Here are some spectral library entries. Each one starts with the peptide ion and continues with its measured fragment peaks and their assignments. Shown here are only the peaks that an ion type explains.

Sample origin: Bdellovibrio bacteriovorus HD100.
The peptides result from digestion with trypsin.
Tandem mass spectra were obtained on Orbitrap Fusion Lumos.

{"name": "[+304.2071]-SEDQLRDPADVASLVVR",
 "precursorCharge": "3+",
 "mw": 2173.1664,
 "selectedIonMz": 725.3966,
 "mz_values": [1142.622, 1141.611, 1026.592, 901.471, 859.505, 858.505, 845.420, 844.923, 836.419, 835.918, 827.949, 827.447, 770.435, 769.935, 743.476, 716.355, 644.410, 640.353, 636.317, 574.796, 521.287, 517.282, 356.229, 305.214, 284.124, 257.160],
 "intensity_values": [21, 18, 100, 11, 12, 11, 41, 24, 27, 23, 21, 11, 74, 67, 71, 65, 19, 10, 52, 66, 13, 12, 8, 18, 10, 7],
 "ann": ["y11 iso1", "y11", "y10", "b14 2+", "y8 iso1", "y8", "b13 2+ iso1", "b13 2+", "b13-H2O 2+ iso1", "b13-H2O 2+", "y15 2+ iso1", "y15 2+", "y14 2+ iso1", "y14 2+", "y7", "b10 2+", "y6", "y12-H2O 2+", "b3", "b7 2+", "b2", "b6 2+", "y3-NH3", "intact tag", "int DPA", "y2-NH3"]}
Confidence: 0.99

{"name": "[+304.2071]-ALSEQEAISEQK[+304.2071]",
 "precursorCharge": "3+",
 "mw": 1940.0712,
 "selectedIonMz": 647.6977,
 "mz_values": [1033.548, 962.513, 833.473, 795.454, 708.422, 705.409, 576.363, 489.335, 451.319, 376.253, 305.215],
 "intensity_values": [22, 13, 25, 45, 19, 49, 75, 33, 100, 14, 31],
 "ann": ["b7", "b6", "b5", "y4", "y3", "b4", "b3", "b2", "y1", "b1", "intact tag"]}
Confidence: 0.99

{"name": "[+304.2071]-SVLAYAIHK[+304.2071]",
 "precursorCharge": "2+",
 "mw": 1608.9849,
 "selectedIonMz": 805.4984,
 "mz_values": [1159.676, 1119.681, 1022.622, 1006.602, 935.563, 909.537, 838.496, 796.494, 772.499, 701.461, 675.433, 604.396, 588.378, 576.399, 491.314, 473.305, 463.318, 451.319, 392.246, 305.214],
 "intensity_values": [16, 18, 49, 12, 19, 73, 52, 18, 24, 34, 50, 29, 100, 7, 23, 7, 11, 70, 27, 26],
 "ann": ["b8", "y7", "b7", "y6", "y5", "b6", "b5", "precursor-H2O 2+", "y4", "y3", "b4", "b3", "y2", "a3", "b2", "b2-H2O", "a2", "y1", "b1", "intact tag"]}
Confidence: 0.99

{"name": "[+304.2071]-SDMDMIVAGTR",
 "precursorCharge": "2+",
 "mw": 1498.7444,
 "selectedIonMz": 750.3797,
 "mz_values": [1167.574, 1108.512, 1096.534, 1091.477, 997.466, 993.485, 969.474, 884.381, 862.446, 856.391, 845.415, 753.341, 747.418, 741.375, 638.313, 616.376, 507.275, 503.293, 493.142, 486.267, 404.226, 392.246, 387.198, 378.116, 364.252, 333.189, 316.162, 305.215, 276.167, 259.140],
 "intensity_values": [6, 11, 13, 2, 29, 60, 3, 47, 8, 3, 3, 47, 100, 11, 4, 6, 22, 8, 2, 3, 11, 6, 9, 2, 2, 7, 8, 6, 3, 5],
 "ann": ["b8", "y10", "b7", "y10-NH3", "b6", "y9", "a6", "b5", "y8", "a5", "y8-NH3", "b4", "y7", "precursor-H2O 2+", "b3", "y6", "b2", "y5", "int DMDM", "y5-NH3", "y4", "b1", "y4-NH3", "int MDM", "a1", "y3", "y3-NH3", "intact tag", "y2", "y2-NH3"]}
Confidence: 0.99